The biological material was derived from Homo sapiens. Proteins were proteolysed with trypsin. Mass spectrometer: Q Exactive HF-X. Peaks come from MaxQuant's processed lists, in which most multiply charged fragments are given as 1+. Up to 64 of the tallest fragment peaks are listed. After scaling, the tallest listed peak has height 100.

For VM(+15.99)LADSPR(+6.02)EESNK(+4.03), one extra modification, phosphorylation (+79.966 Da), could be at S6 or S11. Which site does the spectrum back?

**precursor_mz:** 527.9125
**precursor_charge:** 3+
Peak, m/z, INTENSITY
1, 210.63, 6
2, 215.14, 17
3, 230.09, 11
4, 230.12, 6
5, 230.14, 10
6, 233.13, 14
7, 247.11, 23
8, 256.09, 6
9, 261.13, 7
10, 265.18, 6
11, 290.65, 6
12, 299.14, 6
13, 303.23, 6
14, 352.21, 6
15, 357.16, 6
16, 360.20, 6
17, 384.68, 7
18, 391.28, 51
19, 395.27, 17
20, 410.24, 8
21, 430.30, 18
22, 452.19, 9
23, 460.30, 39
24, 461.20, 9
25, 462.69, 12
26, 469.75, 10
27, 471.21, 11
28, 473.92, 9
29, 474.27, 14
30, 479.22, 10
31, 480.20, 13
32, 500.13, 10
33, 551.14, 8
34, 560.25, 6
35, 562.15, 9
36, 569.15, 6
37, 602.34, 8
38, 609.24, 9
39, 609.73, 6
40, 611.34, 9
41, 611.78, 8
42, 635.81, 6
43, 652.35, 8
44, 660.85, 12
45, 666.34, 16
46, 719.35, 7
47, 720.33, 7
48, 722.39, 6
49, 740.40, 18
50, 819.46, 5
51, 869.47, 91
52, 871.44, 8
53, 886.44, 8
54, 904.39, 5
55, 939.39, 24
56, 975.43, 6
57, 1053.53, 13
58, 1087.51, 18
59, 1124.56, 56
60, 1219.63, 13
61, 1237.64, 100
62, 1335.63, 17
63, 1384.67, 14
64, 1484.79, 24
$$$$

Supporting ion data: y3 at 352.21 and y7 at 869.47. Fit: S6, not S11. The modification is on S6: VM(+15.99)LADS(+79.97)PR(+6.02)EESNK(+4.03).

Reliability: 99%
Marked peaks: 1237.64 = y11-H3PO4 | 869.47 = y7 | 1124.56 = y10-H3PO4 | 247.11 = b2 | 1335.63 = y11 | 1384.67 = y12-H3PO4 | 1053.53 = y9-H3PO4 | 469.75 = y8-H3PO4++ | 611.78 = y10++ | 719.35 = int PR(+6.02)EESN | 352.21 = y3 | 265.18 = y2 | 360.20 = b3